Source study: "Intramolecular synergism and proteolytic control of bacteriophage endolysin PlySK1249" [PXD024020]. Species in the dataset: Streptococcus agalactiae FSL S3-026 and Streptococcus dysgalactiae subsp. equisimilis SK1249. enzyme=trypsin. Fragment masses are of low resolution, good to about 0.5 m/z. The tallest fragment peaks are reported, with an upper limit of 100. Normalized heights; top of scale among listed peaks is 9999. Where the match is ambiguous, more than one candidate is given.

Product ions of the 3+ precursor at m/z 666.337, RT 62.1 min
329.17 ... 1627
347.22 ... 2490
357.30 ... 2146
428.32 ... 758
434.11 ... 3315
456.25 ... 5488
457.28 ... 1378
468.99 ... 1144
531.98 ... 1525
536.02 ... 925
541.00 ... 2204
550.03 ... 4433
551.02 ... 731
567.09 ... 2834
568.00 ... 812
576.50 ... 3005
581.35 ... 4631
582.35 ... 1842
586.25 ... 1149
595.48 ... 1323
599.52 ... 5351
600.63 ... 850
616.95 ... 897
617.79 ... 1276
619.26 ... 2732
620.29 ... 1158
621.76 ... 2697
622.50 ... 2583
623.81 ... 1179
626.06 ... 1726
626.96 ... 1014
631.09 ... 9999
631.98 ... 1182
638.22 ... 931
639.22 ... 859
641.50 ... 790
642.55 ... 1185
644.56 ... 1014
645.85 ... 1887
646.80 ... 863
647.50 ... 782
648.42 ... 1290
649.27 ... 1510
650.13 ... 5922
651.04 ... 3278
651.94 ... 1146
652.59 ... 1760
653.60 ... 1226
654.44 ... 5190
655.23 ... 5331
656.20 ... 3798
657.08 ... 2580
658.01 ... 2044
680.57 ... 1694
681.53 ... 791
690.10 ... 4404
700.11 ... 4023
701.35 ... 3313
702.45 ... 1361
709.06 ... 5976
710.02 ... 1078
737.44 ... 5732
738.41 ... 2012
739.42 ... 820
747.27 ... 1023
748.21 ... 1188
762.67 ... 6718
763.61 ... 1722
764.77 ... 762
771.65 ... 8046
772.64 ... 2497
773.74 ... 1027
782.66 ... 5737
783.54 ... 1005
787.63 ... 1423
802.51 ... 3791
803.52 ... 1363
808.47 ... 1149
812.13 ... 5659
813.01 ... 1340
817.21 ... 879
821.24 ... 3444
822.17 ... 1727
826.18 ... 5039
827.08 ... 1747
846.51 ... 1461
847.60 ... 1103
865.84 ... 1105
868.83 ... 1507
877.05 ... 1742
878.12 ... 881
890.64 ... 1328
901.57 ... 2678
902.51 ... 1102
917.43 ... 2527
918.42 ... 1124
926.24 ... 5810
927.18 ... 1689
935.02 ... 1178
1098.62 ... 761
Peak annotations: 329.17 = y_3-H2O+ or a_4+ | 347.22 = y_3+ | 357.30 = b_4+ | 428.32 = a_5+ | 434.11 = y_4+ | 456.25 = b_5+ | 457.28 = b_5+ 13C | 541.00 = y_12++ | 567.09 = b_12++ | 576.50 = y_13++ | 581.35 = y_5+ | 582.35 = y_5+ 13C | 595.48 = b_13++ | 619.26 = b_6+ | 620.29 = b_6+ 13C | 626.06 = y_14++ | 631.09 = b_14++ | 680.57 = y_6+ | 681.53 = y_6+ 13C | 690.10 = y_15++ | 700.11 = b_16-H2O++ | 709.06 = b_16++ | 737.44 = y_7+ | 738.41 = y_7+ 13C | 747.27 = b_7+ | 771.65 = y_16++ | 782.66 = b_17++ | 808.47 = y_8+ | 821.24 = y_17++ | 826.18 = b_18++ | 846.51 = b_8+ | 890.64 = b_19++ | 917.43 = b_9+ | 918.42 = b_9+ 13C | 926.24 = b_20++ | 935.02 = y_19++
Possible sequences:
* GADIVYQVAGGTGAGVFSEAK (high)
Modified residues: none
Molecular formula: C88H137N23O30
Explained intensity: 47%
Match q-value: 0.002
Neutral mass: 1995.989 Da
Order taken from the database: G1-A2, D3-I4, G10-T12